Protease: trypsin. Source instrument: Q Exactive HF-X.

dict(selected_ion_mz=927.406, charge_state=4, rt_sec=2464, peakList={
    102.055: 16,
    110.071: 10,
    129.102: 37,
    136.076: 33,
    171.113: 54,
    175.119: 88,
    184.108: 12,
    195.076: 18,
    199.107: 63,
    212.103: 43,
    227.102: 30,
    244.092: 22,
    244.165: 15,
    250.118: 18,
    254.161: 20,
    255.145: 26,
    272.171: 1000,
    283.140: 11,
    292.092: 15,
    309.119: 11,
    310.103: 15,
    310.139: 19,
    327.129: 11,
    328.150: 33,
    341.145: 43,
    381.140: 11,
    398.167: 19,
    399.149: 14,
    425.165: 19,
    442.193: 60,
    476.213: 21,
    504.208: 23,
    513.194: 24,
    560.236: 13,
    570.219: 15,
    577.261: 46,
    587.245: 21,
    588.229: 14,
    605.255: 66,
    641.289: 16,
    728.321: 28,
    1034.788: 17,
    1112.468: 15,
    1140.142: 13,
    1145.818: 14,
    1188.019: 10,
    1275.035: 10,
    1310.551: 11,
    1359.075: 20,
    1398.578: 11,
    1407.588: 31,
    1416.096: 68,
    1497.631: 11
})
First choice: TPENYPNAGLTM[Oxidation]NYCRNPDADKSPWCYTTDPR (prob. 0.30); alternatively TPENYPNAGLTMNYCRNPDADKSPW[Oxidation]CYTTDPR (prob. 0.20)
Fragment ions for the first candidate: 272.17 (y2), 175.12 (y1), 605.26 (b5), 199.11 (b2), 442.19 (b4), 171.11 (a2), 577.26 (a5), 212.10 (internal PN), 341.15 (internal PEN), 328.15 (b3), 136.08 (immonium Y), 227.10 (internal PE), 255.15 (y2-NH3), 504.21 (internal PENY), 244.09 (internal EN), 587.25 (b5-H2O), 254.16 (y2-H2O), 310.14 (b3-H2O), 398.17 (internal NPDA), 425.17 (b4-NH3), 1034.79 (y27³⁺), 102.06 (immonium E), 399.15 (internal PDAD), 588.23 (b5-NH3), 1145.82 (b30³⁺), 184.11 (internal PN-CO), 327.13 (internal NPD), 283.14 (internal PNA), 1275.04 (y21²⁺)